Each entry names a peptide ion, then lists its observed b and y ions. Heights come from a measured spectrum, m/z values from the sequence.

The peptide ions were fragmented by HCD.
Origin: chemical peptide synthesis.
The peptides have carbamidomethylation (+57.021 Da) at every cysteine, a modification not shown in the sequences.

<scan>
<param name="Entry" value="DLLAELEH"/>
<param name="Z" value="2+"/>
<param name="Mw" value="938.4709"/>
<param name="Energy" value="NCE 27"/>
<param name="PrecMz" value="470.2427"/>
<masses>598.283 711.367 229.118 156.077 527.246 342.202 356.187 398.203 285.119 413.239 412.729 542.282</masses>
<heights>100 83 79 30 28 19 16 14 13 4 1 1</heights>
<assignment>"y5" "y6" "b2" "y1" "y4" "b3" "y6^2" "y3" "y2" "b4" "y7^2" "b5"</assignment>
</scan>

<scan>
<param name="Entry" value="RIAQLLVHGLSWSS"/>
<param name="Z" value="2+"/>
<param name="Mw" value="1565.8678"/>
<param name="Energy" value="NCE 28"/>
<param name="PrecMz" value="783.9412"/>
<masses>594.864 551.348 494.806 794.525 731.420 931.584 773.358 695.456 687.904 466.295 1101.689 636.299 872.426 379.161 988.605 1188.721 466.193 985.510 582.372 193.082 1098.594 341.230</masses>
<heights>100 75 73 68 58 57 53 26 25 24 18 15 12 11 10 9 7 6 6 4 4 3</heights>
<assignment>"b11^2" "b10^2" "b9^2" "b7" "b13^2" "b8" "y7" "b6" "b12^2" "b8^2" "b10" "y6" "y8" "y3" "b9" "b11" "y4" "y9" "b5" "y2" "y10" "b3"</assignment>
</scan>

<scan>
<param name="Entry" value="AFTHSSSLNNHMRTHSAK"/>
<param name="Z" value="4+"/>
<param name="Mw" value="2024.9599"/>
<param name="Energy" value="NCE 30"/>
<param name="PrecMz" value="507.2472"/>
<masses>603.292 598.291 569.609 603.613 785.381 652.315 541.270 219.113 741.865 698.349 484.248 654.833 147.113 718.315 415.719 523.923 305.182 399.196 853.911 831.400 495.233 218.150 627.292 320.160 436.891 544.251 465.902 457.219 361.182 494.913 830.430 945.442 631.283 1059.485 323.168 399.520 442.241</masses>
<heights>100 95 83 81 78 55 33 33 26 25 23 19 17 16 14 11 11 9 9 9 8 8 7 7 7 7 6 6 6 5 5 3 2 2 2 2 2</heights>
<assignment>"y16^3" "y10^2" "y15^3" "b16^3" "y14^2" "y17^3" "y9^2" "b2" "y13^2" "y12^2" "y8^2" "y11^2" "y1" "b7" "y7^2" "y14^3" "y3" "y10^3" "y15^2" "b8" "b13^3" "y2" "b17^3" "b3" "y11^3" "b5" "y12^3" "b4" "y9^3" "y13^3" "y7" "b9" "b6" "b10" "y8^3" "b11^3" "y4"</assignment>
</scan>

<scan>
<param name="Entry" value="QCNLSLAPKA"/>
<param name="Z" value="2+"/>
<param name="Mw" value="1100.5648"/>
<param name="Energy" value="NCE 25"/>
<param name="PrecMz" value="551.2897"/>
<masses>315.203 586.356 386.240 813.483 499.324 289.096 699.440 218.150 787.377 973.514 506.766 487.260 516.224 403.139 716.340 603.255 407.245 884.429</masses>
<heights>100 77 50 33 19 14 13 11 8 6 4 4 4 3 3 2 2 1</heights>
<assignment>"y3" "y6" "y4" "y8" "y5" "b2" "y7" "y2" "b7" "y9" "b9^2" "y9^2" "b4" "b3" "b6" "b5" "y8^2" "b8"</assignment>
</scan>

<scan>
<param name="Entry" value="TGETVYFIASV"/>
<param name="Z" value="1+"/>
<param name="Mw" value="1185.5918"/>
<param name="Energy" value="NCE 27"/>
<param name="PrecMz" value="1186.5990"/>
<masses>798.367 911.451 651.298 488.235 288.119 982.488</masses>
<heights>100 70 61 59 42 36</heights>
<assignment>"b7" "b8" "b6" "b5" "b3" "b9"</assignment>
</scan>

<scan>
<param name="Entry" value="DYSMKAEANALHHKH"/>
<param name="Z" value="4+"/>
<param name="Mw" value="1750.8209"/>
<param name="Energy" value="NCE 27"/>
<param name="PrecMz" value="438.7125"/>
<masses>491.918 156.077 564.289 628.336 419.227 462.907 464.249 558.290 279.098 546.272 421.231 528.770 284.172 371.709 336.190 279.648</masses>
<heights>100 74 23 18 16 10 9 9 8 7 7 6 3 3 2 2</heights>
<assignment>"y13^3" "y1" "y10^2" "y11^2" "y11^3" "y12^3" "y8^2" "y4" "b2" "y14^3" "y3" "y9^2" "y2" "y6^2" "y5^2" "y4^2"</assignment>
</scan>